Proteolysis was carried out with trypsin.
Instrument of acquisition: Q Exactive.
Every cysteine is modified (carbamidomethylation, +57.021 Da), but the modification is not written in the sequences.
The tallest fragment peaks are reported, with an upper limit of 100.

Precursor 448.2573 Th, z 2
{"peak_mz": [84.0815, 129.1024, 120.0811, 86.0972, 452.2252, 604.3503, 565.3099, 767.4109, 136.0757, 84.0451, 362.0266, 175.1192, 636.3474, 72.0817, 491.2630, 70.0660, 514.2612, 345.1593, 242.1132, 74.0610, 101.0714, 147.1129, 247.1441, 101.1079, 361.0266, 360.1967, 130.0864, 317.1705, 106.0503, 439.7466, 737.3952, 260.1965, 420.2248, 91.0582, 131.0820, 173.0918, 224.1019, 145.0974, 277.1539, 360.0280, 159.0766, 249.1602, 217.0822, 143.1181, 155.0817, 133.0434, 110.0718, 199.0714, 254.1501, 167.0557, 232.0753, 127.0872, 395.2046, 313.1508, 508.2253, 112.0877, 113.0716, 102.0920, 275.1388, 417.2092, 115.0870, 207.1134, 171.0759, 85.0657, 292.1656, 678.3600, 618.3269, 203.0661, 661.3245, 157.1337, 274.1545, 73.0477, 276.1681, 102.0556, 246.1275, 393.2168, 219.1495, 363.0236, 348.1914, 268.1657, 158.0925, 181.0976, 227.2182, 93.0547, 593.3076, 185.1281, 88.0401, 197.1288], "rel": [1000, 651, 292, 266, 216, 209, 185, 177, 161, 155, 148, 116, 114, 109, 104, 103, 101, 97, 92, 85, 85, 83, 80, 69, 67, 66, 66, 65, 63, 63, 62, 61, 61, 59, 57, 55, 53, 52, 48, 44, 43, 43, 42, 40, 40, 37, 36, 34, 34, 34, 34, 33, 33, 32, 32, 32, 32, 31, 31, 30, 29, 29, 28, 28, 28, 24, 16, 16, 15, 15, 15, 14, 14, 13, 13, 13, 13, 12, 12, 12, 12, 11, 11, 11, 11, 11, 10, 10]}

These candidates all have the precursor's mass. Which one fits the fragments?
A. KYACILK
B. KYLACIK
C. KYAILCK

Answer: B

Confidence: 99%
Matched peaks: 147.1129 (y1) | 260.1965 (y2) | 420.2248 (y3) | 491.2630 (y4) | 604.3503 (y5) | 767.4109 (y6) | 292.1656 (b2) | 129.1024 (y1-H2O) | 130.0864 (y1-NH3) | 274.1545 (b2-H2O) | 275.1388 (b2-NH3) | 101.1079 (a1) | 439.7466 (precursor-NH3²⁺) | 345.1593 (LAC internal) | 348.1914 (YLA internal) | 508.2253 (YLAC internal) | 84.0815 (immonium K-NH3) | 86.0972 (immonium L/I) | 133.0434 (immonium C(cam)) | 136.0757 (immonium Y)